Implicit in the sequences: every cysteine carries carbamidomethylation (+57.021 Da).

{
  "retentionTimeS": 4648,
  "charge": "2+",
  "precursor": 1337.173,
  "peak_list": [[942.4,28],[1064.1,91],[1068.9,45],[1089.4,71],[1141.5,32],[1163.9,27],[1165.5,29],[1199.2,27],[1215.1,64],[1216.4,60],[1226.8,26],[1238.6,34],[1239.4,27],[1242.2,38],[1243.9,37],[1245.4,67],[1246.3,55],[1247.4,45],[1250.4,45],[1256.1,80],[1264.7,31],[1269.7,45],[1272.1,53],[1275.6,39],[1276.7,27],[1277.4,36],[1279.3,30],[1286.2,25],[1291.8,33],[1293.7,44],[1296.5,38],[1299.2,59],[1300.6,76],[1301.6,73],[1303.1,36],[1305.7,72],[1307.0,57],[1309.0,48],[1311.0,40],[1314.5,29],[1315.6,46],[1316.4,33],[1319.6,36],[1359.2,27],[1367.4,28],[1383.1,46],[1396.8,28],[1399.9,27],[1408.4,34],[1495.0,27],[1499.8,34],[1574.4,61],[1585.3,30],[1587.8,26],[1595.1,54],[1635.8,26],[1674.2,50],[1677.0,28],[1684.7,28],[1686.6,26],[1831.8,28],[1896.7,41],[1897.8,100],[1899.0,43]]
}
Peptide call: TAIQAAGYPDKVVIGMDVAASEFYR as its M+1 isotope 30%
Observed mass: 2672.331 Da (M+1 peak)
Labelled peaks: 1245.4: y11, 1246.3: y11+i, 1314.5: b13, 942.4: y8, 1684.7: y15, 1399.9: a14, 1587.8: a16, 1286.2: y24²⁺

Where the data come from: Digestion was done with trypsin. The method of fragmentation was CID. Fragment m/z values are accurate only to about 0.5.